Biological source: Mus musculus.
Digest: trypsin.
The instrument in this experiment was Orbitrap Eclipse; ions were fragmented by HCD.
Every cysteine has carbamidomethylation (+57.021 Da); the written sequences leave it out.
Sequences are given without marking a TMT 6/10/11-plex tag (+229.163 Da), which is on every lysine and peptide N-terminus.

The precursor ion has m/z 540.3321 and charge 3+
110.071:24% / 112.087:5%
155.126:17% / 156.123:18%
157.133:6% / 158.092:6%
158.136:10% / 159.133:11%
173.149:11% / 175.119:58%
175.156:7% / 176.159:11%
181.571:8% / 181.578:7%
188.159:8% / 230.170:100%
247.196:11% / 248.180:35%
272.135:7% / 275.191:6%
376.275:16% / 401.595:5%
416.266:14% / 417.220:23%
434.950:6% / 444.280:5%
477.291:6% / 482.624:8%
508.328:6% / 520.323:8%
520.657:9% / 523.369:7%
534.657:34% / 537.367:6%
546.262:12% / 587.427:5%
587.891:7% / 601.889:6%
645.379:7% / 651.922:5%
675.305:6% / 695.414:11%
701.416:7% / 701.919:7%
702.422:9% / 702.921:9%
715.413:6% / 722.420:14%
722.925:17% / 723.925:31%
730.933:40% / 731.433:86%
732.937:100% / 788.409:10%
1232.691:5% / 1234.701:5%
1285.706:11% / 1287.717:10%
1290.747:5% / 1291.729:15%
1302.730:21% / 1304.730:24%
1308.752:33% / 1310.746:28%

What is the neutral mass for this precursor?
1617.974 Da, the result of (m/z minus 1.00728) times 3.

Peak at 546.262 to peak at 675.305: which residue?
Measured gap 129.043 versus residue mass 129.043: a match to glutamate (E).

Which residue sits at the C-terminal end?
R, arginine.

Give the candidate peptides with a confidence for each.
KKEEQNR 99%

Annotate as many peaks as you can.
175.119 y1
417.220 y3
546.262 y4
675.305 y5
587.427 b1
537.367 b3^2
601.889 b4^2
158.092 y1-NH3
272.135 y2-NH3
534.657 prec-NH3^3
112.087 imm. R-NH3
230.170 tag ion

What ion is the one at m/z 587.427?
It is b1 at m/z 587.427: the first residue (K), charge 1+.

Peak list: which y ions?
y1, y3, y4 and y5.